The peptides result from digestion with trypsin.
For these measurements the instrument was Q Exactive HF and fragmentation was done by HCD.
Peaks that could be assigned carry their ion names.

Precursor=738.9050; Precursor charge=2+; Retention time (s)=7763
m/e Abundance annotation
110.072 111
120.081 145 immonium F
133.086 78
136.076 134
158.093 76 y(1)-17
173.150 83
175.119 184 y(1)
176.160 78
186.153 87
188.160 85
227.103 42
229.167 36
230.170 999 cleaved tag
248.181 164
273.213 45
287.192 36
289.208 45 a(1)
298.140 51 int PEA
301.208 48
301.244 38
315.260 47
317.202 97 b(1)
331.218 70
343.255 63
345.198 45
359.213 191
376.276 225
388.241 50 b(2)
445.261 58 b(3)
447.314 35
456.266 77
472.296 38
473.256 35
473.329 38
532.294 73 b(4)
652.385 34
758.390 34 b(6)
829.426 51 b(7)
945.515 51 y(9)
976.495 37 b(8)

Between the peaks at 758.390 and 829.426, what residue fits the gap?
The gap amounts to 71.036; the matching residue is alanine (A) at residue mass 71.037.

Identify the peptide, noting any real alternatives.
{"[TMT6plex]-SAGSPEAFLAAAR": 0.99}

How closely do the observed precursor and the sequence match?
m/z (calc) = 738.9040; error = +1.3 ppm.

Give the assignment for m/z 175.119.
At m/z 175.119: y(1), corresponding to the last residue (R), charge 1+.

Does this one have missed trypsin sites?
No, none.